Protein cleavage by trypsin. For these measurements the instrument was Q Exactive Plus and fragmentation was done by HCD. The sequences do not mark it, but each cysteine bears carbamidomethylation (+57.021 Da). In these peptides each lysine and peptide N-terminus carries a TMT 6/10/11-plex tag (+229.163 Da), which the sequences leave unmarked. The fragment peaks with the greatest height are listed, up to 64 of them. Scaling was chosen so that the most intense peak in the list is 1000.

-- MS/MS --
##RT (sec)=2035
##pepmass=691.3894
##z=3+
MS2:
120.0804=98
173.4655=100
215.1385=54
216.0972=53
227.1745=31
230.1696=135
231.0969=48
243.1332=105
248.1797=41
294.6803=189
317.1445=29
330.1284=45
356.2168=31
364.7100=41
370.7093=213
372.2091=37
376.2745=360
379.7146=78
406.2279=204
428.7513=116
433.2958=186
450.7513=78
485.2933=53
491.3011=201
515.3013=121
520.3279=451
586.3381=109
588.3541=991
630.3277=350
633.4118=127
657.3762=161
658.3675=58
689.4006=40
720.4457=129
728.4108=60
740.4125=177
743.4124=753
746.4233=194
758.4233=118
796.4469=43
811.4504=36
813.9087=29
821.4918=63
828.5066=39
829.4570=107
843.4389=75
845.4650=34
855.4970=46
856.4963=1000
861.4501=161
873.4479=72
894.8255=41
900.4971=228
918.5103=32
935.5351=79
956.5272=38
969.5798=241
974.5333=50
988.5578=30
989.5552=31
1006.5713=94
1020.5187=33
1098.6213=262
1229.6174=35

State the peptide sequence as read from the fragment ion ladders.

Charge 3+ and m/z 691.3894 put the neutral mass of the precursor at 2071.146 Da.

y ions, from the C-terminus, starting at water plus a proton (19.018):
y1 376.2745: +357.2567 = K(+229.16)
y2 491.3011: +115.0266 = perhaps D
y3 588.3541: +97.0530 = P
y4 689.4006: +101.0465 = T
y5 746.4233: +57.0227 = G
y6 861.4501: +115.0268 = D
y7 974.5333: +113.0832 = L/I
Interval from the last y ion to the full peptide (MH+): 1097.62 = a gap, not read here

b ions in order from the N-terminus, measured from a proton (1.007):
b? 515.3013: +514.2940 = possibly E + R, or V + W, after taking off the terminal +229.16 (order not shown)
b? 630.3277: +115.0264 = D
b? 743.4124: +113.0847 = L/I
b? 856.4963: +113.0839 = L/I
b? 969.5798: +113.0835 = L/I
b? 1098.6213: +129.0415 = E

What the steps support is (514.2940 Da)DLLLELDGTP(115.0266 Da)K; they leave the rest open. Mass does not tell L from I, so L stands for either.

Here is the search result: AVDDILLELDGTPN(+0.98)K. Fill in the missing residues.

(+229.16)-AVD accounts for the 514.2940 gap (calc. 514.295).
N(+0.98) accounts for the 115.0266 gap (calc. 115.027).
Whole peptide: calculated 2071.145 Da, measured 2071.146.

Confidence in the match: near certain
Assigned peaks: 215.1385 [int. LE-CO]; 227.1745 [int. IL]; 230.1696 [tag ion]; 243.1332 [int. LE]; 294.6803 [y3++]; 330.1284 [int. VDD]; 356.2168 [int. LLE]; 364.7100 [y5-H2O++]; 376.2745 [y1]; 491.3011 [y2]; 515.3013 [b3]; 588.3541 [y3]; 630.3277 [b4]; 689.4006 [y4]; 728.4108 [y5-H2O]; 743.4124 [b5]; 746.4233 [y5]; 828.5066 [a6]; 843.4389 [y6-H2O]; 856.4963 [b6]; 861.4501 [y6]; 956.5272 [y7-H2O]; 969.5798 [b7]; 974.5333 [y7]; 1098.6213 [b8]